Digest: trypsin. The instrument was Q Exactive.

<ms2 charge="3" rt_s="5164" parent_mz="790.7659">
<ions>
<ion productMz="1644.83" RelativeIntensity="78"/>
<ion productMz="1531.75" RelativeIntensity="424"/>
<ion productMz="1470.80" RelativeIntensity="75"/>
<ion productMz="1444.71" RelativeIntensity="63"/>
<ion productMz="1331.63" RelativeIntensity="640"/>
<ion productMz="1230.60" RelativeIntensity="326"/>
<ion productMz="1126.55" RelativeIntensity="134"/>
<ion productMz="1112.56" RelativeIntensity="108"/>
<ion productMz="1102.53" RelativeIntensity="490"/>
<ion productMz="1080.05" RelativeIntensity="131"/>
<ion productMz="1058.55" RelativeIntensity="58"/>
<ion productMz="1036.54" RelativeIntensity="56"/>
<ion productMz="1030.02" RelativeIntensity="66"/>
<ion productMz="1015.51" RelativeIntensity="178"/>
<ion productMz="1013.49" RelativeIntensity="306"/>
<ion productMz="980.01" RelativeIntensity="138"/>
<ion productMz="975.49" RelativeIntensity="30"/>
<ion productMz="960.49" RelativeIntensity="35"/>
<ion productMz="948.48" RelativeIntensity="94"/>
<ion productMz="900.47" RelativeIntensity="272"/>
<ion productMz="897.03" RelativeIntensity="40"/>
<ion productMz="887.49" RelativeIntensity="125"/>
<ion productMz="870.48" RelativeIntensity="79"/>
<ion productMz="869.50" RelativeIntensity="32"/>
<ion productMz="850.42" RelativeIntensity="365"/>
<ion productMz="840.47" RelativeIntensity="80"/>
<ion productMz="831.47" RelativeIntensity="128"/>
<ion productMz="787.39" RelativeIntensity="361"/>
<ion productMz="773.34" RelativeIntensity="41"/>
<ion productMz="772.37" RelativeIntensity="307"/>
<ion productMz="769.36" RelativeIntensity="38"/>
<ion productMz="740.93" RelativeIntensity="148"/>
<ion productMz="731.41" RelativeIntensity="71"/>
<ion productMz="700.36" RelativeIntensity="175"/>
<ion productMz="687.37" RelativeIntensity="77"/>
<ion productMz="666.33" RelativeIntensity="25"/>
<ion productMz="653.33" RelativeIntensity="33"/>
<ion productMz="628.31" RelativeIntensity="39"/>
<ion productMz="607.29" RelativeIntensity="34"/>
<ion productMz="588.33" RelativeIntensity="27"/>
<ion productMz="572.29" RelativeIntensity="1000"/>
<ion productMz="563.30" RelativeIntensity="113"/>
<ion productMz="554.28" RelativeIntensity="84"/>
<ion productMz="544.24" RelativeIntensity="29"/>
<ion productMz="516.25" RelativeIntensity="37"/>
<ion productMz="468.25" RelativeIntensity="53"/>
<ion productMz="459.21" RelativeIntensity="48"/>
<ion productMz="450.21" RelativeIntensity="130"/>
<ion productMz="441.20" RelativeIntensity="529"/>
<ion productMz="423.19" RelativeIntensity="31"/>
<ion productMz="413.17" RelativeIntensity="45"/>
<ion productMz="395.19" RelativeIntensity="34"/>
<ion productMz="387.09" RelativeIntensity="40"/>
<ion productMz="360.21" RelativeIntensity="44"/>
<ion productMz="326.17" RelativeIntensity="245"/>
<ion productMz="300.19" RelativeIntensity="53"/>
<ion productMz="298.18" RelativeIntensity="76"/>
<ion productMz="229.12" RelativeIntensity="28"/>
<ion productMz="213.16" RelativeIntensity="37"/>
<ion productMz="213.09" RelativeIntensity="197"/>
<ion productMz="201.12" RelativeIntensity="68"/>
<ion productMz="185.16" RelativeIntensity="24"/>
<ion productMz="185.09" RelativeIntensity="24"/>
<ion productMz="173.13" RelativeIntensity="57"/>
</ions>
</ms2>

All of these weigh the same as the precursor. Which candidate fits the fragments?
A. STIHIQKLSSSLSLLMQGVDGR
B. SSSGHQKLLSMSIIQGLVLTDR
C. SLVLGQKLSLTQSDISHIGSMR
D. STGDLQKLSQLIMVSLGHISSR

Option C: SLVLGQKLSLTQSDISHIGSMR. Matching b and y ions: 1 for A, 0 for B, 16 for C and 1 for D.

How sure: 99%
Fragment annotation: 173.13 -> a2, 185.16 -> internal-LV-CO, 201.12 -> b2, 213.16 -> internal-LV, 229.12 -> internal-DI, 300.19 -> b3, 450.21 -> y4, 563.30 -> y5, 607.29 -> y11-NH3^2, 666.33 -> y12^2, 700.36 -> y6, 787.39 -> y7, 900.47 -> y8, 1015.51 -> y9, 1102.53 -> y10, 1230.60 -> y11, 1331.63 -> y12, 1444.71 -> y13, 1470.80 -> b14, 1531.75 -> y14, 1644.83 -> y15